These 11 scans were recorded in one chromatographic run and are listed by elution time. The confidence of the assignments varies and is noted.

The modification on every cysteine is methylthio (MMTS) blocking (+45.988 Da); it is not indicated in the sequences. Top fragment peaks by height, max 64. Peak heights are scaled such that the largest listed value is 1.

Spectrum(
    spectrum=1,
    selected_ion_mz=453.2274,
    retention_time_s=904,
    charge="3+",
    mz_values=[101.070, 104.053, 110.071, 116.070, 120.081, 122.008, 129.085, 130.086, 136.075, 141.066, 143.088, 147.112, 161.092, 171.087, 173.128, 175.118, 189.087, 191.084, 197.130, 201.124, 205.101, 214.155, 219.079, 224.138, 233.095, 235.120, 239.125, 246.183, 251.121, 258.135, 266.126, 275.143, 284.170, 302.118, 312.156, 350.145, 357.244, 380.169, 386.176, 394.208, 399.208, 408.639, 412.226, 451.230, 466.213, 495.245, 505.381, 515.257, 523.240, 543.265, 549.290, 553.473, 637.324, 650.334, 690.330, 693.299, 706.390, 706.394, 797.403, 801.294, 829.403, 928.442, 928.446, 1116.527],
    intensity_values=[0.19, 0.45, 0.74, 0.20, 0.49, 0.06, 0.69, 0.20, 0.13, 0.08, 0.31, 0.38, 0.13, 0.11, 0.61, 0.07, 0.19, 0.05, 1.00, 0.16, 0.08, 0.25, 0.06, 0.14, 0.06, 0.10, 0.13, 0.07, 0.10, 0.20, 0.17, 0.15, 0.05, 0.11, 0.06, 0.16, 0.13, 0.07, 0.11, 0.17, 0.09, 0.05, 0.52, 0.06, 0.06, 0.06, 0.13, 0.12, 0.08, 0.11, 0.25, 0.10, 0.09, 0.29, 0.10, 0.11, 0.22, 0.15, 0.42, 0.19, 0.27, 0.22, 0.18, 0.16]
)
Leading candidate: QISTMFTHHQK
Est. probability: 0.99
Mass error: -0.4 ppm
Explained intensity: 55%
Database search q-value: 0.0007
Peptide ends: one end was not made by the enzyme
What each peak is: 147.112 y1; 412.226 y3; 549.290 y4; 275.143 y4^2+; 650.334 y5; 797.403 y6; 399.208 y6^2+; 928.446 y7; 515.257 y8^2+; 1116.527 y9; 130.086 y1-17; 224.138 b2-18; 312.156 b3-17; 543.265 b5-18; 690.330 b6-18; 928.442 b8-18; 101.070 a1; 214.155 a2; 161.092 internal ST-28; 173.128 internal IS-28; 189.087 internal ST; 201.124 internal IS; 205.101 internal TM-28; 233.095 internal TM; 266.126 internal HQ; 523.240 internal FTHH; 104.053 M immonium; 110.071 H immonium; 120.081 F immonium

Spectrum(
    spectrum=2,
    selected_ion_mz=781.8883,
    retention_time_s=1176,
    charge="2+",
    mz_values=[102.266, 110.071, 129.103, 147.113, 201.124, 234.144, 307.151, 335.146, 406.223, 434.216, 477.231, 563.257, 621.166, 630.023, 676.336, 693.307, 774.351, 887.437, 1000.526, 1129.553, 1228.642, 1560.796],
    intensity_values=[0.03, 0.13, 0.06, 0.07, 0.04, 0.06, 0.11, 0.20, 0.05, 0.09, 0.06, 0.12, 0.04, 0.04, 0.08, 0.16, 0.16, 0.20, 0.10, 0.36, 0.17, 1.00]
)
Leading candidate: [Delta:H(2)C(2)]-NGHVEIIANDQGNR
Est. probability: 0.35
What each peak is: 774.351 y7; 887.437 y8; 1000.526 y9; 1129.553 y10; 1228.642 y11; 335.146 b3; 434.216 b4; 563.257 b5; 676.336 b6; 307.151 a3; 406.223 a4; 110.071 H immonium

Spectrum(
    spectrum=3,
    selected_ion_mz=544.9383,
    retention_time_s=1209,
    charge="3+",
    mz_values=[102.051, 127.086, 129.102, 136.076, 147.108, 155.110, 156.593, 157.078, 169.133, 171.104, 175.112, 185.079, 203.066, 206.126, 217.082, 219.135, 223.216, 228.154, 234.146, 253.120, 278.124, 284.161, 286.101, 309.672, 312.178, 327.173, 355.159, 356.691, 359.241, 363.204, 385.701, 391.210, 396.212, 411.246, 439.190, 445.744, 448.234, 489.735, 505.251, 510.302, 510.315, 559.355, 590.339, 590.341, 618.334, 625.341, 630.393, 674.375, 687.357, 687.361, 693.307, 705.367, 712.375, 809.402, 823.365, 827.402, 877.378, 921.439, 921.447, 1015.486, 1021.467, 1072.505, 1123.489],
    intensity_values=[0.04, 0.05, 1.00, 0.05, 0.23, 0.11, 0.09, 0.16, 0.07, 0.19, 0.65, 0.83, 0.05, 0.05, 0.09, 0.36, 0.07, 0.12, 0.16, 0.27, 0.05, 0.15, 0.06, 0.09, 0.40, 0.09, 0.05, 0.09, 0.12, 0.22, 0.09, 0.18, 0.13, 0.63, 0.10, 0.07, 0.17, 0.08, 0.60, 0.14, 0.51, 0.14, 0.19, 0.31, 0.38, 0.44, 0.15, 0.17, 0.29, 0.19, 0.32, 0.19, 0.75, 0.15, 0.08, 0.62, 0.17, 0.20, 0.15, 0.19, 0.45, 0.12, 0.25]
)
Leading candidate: [Delta:H(2)C(2)]-IGGHGGLSTDSDVVHR
Est. probability: 0.90
Mass error: -5.2 ppm
Explained intensity: 45%
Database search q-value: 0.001
What each peak is: 312.178 y2; 156.593 y2^2+; 411.246 y3; 206.126 y3^2+; 510.315 y4; 625.341 y5; 712.375 y6; 356.691 y6^2+; 827.402 y7; 1015.486 y9; 391.210 b4; 448.234 b5; 505.251 b6; 618.334 b7; 309.672 b7^2+; 705.367 b8; 921.439 b10; 1123.489 b12; 687.357 b8-18; 169.133 a2; 590.341 a7; 203.066 internal DS; 217.082 internal TD

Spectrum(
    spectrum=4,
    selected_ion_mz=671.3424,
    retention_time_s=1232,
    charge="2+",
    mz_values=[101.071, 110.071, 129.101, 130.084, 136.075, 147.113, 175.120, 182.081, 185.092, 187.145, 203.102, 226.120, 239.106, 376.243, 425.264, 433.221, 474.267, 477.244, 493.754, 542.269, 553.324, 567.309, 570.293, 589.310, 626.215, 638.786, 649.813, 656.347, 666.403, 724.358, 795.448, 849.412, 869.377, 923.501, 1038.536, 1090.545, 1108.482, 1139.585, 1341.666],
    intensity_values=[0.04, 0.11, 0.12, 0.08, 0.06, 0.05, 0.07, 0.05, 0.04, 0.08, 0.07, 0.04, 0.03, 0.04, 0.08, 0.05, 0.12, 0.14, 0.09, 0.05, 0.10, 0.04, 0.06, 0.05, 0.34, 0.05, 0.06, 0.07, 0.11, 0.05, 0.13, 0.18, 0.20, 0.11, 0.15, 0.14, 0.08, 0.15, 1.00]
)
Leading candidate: TTTDQELQHLR
Est. probability: 0.99
Mass error: +1.3 ppm
Explained intensity: 27%
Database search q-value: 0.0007
Protein's organism: Arabidopsis thaliana
Peptide ends: one end was not made by the enzyme
What each peak is: 175.120 y1; 425.264 y3; 553.324 y4; 666.403 y5; 795.448 y6; 923.501 y7; 1038.536 y8; 1139.585 y9; 570.293 y9^2+; 203.102 b2; 185.092 b2-18; 101.071 Q immonium; 110.071 H immonium

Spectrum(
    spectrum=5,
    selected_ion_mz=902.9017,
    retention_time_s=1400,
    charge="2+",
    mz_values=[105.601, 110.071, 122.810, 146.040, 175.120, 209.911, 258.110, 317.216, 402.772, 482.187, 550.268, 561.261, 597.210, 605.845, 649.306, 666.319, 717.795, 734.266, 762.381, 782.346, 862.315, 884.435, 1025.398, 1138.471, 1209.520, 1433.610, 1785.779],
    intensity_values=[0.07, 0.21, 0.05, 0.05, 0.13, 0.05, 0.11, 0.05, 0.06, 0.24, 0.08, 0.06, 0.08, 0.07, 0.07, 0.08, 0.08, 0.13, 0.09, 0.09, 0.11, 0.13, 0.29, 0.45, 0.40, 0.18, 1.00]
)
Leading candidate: QELSHALYQHDSACR isolated at M+1
Est. probability: 0.99
Explained intensity: 58%
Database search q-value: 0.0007
What each peak is: 175.120 y1; 482.187 y4; 597.210 y5; 734.266 y6; 862.315 y7; 1025.398 y8; 1138.471 y9; 1209.520 y10; 1433.610 y12; 258.110 b2; 666.319 b6; 649.306 b6-17; 762.381 b7-17; 110.071 H immonium

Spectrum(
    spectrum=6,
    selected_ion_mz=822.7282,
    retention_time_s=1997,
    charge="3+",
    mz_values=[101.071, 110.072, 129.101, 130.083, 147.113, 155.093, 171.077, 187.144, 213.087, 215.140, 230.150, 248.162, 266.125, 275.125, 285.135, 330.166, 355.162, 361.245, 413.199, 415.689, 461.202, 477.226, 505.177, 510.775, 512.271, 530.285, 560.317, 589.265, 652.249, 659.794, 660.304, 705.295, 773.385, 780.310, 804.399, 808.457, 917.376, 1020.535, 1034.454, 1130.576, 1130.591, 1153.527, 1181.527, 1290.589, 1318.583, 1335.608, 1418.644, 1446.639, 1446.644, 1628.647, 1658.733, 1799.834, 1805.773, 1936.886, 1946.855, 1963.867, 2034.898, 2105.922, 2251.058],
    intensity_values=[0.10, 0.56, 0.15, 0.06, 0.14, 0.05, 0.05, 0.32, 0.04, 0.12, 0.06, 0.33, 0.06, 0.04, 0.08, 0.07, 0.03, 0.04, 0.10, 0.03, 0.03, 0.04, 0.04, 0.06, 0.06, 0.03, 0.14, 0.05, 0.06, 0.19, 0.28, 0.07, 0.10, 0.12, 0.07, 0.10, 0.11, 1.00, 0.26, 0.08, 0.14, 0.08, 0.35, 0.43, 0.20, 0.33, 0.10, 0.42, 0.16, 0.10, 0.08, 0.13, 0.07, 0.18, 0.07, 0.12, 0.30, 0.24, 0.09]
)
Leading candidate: TLDTVHHDDFHQPN[Deamidated]FTGAAITK
Est. probability: 0.98
Mass error: +0.7 ppm
Explained intensity: 78%
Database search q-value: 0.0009
What each peak is: 147.113 y1; 248.162 y2; 361.245 y3; 808.457 y8; 1020.535 y10; 510.775 y10^2+; 1799.834 y16; 1936.886 y17; 215.140 b2; 330.166 b3; 530.285 b5; 804.399 b7; 1034.454 b9; 1181.527 b10; 1318.583 b11; 659.794 b11^2+; 1446.639 b12; 1658.733 b14; 1805.773 b15; 1963.867 b17; 2034.898 b18; 2105.922 b19; 129.101 y1-18; 230.150 y2-18; 1130.591 y11-18; 413.199 b4-18; 512.271 b5-18; 187.144 a2; 1153.527 a10; 1290.589 a11; 1418.644 a12; 213.087 internal PN[Deamidated]; 266.125 internal HQ; 275.125 internal HH; 285.135 internal FH; 461.202 internal PN[Deamidated]FT; 505.177 internal HHDD; 589.265 internal PN[Deamidated]FTGA; 101.071 Q immonium; 110.072 H immonium

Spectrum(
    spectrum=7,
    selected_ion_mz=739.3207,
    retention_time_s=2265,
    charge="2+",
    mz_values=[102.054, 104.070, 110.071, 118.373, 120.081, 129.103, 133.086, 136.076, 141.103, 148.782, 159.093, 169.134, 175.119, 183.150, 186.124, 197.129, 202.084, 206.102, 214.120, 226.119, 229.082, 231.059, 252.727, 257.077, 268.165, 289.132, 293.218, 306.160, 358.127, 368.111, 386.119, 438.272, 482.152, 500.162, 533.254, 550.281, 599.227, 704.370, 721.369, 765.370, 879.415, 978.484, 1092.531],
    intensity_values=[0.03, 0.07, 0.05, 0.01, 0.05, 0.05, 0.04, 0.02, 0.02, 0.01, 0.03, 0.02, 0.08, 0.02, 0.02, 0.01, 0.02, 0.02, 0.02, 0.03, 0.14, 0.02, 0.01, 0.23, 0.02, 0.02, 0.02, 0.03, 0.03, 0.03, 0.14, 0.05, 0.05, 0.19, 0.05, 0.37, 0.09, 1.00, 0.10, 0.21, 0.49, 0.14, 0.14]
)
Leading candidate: [Delta:H(2)C(2)]-DDENVNSQPFMR
Est. probability: 0.85
Mass error: -2.4 ppm
Explained intensity: 62%
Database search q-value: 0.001
What each peak is: 175.119 y1; 306.160 y2; 550.281 y4; 765.370 y6; 879.415 y7; 978.484 y8; 1092.531 y9; 257.077 b2; 386.119 b3; 500.162 b4; 599.227 b5; 289.132 y2-17; 533.254 y4-17; 368.111 b3-18; 482.152 b4-18; 229.082 a2; 358.127 a3; 186.124 internal NV-28; 202.084 internal NS; 214.120 internal NV; 226.119 internal QP; 102.054 E immonium; 120.081 F immonium

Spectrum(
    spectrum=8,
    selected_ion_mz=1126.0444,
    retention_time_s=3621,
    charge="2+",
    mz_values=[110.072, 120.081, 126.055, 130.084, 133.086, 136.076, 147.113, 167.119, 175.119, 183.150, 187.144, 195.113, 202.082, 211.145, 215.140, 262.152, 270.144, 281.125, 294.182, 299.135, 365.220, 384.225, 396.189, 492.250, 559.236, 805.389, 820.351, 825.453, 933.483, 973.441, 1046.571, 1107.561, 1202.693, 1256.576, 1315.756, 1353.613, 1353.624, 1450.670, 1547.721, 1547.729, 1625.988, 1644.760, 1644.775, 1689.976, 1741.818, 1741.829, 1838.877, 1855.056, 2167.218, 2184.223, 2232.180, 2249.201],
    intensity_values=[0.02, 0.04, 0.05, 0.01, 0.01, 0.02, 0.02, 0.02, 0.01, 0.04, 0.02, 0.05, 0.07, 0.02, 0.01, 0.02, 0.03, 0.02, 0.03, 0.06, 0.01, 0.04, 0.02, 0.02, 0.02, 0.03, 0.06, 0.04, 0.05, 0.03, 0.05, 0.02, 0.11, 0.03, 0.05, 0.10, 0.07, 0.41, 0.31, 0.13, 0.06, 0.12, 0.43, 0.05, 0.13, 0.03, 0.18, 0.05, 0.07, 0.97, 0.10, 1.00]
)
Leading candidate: SNPLPPPPPPPADGSGMEFAFK isolated at M+1
Est. probability: 0.99
Explained intensity: 33%
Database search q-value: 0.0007
What each peak is: 147.113 y1; 294.182 y2; 365.220 y3; 973.441 y9; 1353.613 y13; 1450.670 y14; 1547.721 y15; 1644.775 y16; 1741.829 y17; 1838.877 y18; 202.082 b2; 299.135 b3; 281.125 b3-18; 492.250 b5-17; 120.081 F immonium

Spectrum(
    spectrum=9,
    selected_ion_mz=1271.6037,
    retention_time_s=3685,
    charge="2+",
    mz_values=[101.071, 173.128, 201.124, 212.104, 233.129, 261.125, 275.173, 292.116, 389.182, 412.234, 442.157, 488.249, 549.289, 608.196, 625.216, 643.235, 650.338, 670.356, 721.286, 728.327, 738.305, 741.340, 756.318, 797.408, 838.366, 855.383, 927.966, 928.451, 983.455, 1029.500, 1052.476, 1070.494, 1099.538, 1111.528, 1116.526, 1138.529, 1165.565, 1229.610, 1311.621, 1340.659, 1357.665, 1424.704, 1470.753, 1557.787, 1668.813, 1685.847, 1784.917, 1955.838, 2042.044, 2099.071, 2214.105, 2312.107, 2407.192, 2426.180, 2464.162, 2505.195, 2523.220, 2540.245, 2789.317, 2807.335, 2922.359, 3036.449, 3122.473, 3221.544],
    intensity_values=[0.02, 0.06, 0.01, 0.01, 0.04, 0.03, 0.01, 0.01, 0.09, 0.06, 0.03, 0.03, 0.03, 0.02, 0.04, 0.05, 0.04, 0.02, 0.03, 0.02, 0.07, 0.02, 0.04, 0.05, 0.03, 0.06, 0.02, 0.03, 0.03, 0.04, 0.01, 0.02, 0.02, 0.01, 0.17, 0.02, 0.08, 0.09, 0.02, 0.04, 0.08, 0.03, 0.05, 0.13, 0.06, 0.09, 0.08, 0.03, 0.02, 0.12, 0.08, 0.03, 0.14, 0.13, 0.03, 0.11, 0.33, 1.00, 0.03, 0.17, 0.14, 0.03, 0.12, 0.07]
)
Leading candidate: NPDDGGSIVQSLQISTMFTHHQK isolated at M+2
Est. probability: 0.90
Explained intensity: 44%
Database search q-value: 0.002
What each peak is: 275.173 y2; 412.234 y3; 549.289 y4; 650.338 y5; 797.408 y6; 928.451 y7; 1029.500 y8; 1116.526 y9; 1229.610 y10; 1357.665 y11; 1470.753 y12; 1557.787 y13; 1685.847 y14; 1784.917 y15; 2042.044 y18; 2099.071 y19; 2214.105 y20; 2426.180 y22; 212.104 b2; 442.157 b4; 643.235 b7; 756.318 b8; 855.383 b9; 983.455 b10; 1311.621 b13; 1424.704 b14; 1340.659 y11-17; 1668.813 y14-17; 2312.107 y21-17; 625.216 b7-18; 738.305 b8-18; 838.366 b9-17; 1052.476 b11-18; 1165.565 b12-18; 728.327 a8; 173.128 internal SI-28; 201.124 internal SI; 101.071 Q immonium

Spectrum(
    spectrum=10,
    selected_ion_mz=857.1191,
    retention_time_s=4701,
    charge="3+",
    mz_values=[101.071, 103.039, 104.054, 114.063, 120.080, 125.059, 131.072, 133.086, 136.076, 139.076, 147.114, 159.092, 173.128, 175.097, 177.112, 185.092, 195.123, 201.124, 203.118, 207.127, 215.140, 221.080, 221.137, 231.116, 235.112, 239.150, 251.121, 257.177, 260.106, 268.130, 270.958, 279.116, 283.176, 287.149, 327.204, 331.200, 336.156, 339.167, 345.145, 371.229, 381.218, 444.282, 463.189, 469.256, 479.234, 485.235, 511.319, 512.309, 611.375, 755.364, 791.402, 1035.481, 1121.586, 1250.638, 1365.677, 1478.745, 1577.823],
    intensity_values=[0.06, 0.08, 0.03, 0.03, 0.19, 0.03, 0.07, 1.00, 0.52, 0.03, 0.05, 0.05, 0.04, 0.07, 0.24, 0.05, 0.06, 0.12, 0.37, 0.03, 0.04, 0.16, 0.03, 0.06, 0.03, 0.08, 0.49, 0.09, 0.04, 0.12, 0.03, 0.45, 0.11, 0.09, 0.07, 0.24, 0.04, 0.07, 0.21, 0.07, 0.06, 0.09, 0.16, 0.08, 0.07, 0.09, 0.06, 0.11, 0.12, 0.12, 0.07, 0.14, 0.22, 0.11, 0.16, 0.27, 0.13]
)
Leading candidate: FMVTPSTLLVLDEPTNHLDIPSK isolated at M+2
Est. probability: 0.90
Explained intensity: 35%
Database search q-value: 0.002
What each peak is: 147.114 y1; 331.200 y3; 444.282 y4; 1121.586 y10; 1250.638 y11; 1365.677 y12; 1478.745 y13; 1577.823 y14; 279.116 b2; 479.234 b4; 251.121 a2; 512.309 internal PSTLL; 611.375 internal PSTLLV; 104.054 M immonium; 120.080 F immonium

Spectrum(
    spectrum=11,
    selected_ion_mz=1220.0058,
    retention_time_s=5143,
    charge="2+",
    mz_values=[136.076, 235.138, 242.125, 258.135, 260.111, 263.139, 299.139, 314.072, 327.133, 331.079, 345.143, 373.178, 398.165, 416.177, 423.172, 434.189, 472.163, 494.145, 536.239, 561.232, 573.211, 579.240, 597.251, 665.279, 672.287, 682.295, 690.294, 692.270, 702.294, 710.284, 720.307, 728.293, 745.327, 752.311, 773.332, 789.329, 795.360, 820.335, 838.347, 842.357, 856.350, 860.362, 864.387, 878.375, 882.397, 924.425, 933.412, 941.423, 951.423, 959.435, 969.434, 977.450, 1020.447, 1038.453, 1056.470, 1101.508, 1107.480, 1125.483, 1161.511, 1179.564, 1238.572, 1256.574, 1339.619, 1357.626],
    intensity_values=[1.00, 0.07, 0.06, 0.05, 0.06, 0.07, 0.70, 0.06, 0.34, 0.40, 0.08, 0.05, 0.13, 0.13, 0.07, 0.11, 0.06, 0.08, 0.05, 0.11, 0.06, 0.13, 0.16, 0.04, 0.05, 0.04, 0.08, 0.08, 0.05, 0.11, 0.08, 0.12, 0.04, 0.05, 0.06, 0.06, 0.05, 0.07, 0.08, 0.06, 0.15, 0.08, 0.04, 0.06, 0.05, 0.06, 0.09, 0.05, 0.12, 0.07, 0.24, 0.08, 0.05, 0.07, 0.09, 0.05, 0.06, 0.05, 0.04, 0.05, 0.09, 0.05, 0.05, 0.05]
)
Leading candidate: SSSTAYMQLSSLTSEDSAVYYC
Est. probability: 0.90
Mass error: +0.3 ppm
Explained intensity: 65%
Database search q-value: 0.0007
Peptide ends: one end was not made by the enzyme
What each peak is: 331.079 y2; 494.145 y3; 434.189 b5; 597.251 b6; 728.293 b7; 856.350 b8; 969.434 b9; 1056.470 b10; 1256.574 b12; 1357.626 b13; 345.143 b4-18; 416.177 b5-18; 579.240 b6-18; 710.284 b7-18; 838.347 b8-18; 951.423 b9-18; 1038.453 b10-18; 1125.483 b11-18; 1238.572 b12-18; 1339.619 b13-18; 263.139 internal VY; 299.139 internal YY-28; 327.133 internal YY; 423.172 internal YMQ; 136.076 Y immonium

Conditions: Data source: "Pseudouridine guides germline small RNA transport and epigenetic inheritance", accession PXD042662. Organism: Arabidopsis thaliana. The study asks whether pseudouridine marks inherited germline small RNAs in Arabidopsis and mouse. This proteomics part immunoprecipitates GFP-tagged NHP2, a cofactor of the pseudouridine synthase DKC1, from Arabidopsis plants and compares it with control immunoprecipitations from wild-type Col-0 plants to find interacting proteins such as Argonautes. The digesting enzyme was trypsin. Spectra from Orbitrap Exploris 480.